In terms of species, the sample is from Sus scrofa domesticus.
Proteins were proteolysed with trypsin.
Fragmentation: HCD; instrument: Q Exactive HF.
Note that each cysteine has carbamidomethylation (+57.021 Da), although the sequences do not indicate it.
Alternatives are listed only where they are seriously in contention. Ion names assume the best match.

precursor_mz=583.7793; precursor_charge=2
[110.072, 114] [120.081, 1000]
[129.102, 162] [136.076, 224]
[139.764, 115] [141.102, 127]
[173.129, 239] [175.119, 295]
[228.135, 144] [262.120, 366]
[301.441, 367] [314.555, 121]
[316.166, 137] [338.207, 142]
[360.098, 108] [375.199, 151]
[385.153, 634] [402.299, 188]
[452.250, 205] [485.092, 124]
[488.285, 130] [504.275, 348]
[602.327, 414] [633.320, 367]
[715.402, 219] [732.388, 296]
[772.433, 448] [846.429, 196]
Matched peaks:
  175.119 y1 +R
  504.275 y4 +SLE
  633.320 y5 +E
  732.388 y6 +V
  846.429 y7 +N
  120.081 immonium F
Assignment: [+42.0106]-MFNVESLER
Estimated confidence: confident, 99%
Modified residues: acetylation on the N-terminus
Precursor mass error: +0.2 ppm
Matched intensity: 34%
Cleavages seen: 5 of 8
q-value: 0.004